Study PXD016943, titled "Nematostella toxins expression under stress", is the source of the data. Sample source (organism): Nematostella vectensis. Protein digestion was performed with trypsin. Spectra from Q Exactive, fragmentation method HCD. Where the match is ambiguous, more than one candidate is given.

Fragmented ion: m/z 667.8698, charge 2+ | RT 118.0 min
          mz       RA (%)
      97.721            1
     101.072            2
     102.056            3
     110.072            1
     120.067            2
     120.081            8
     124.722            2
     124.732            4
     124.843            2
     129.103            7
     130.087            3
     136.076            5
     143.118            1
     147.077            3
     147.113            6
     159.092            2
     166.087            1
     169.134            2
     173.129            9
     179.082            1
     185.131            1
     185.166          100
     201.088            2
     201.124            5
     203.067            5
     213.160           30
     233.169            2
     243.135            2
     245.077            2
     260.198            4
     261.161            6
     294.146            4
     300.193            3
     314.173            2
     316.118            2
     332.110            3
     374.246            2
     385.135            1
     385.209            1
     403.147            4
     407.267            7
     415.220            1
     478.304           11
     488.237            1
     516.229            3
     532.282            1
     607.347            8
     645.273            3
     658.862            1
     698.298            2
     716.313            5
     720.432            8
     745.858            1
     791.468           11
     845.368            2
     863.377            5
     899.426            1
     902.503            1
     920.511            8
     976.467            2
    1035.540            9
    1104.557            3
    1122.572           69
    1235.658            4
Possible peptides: {"VISDEALEAFLK": "firm"}
Elemental formula: C61H99N13O20
Precursor mass error: +9.1 ppm
Matched intensity: 84%
Cleavages seen: 11 of 11
Organism: Nematostella vectensis
Measured neutral mass: 1333.725 Da
Stretches of unproven order: none
Peak labels:
102.056 Imm-E
120.081 Imm-F
129.103 y1-H2O
130.087 y1-NH3
147.113 y1
173.129 internal IS-CO
185.131 internal AL
185.166 a2
201.088 internal EA
201.124 internal IS
203.067 internal SD
213.160 b2
243.135 internal LE
245.077 internal DE
260.198 y2
261.161 internal FL
300.193 b3
314.173 internal EAL
316.118 internal DEA
332.110 internal SDE
385.209 internal ALEA
403.147 internal SDEA
407.267 y3
415.220 b4
478.304 y4
607.347 y5
658.862 parent-H2O²⁺
720.432 y6
791.468 y7
902.503 y8-H2O
920.511 y8
1035.540 y9
1104.557 y10-H2O
1122.572 y10
1235.658 y11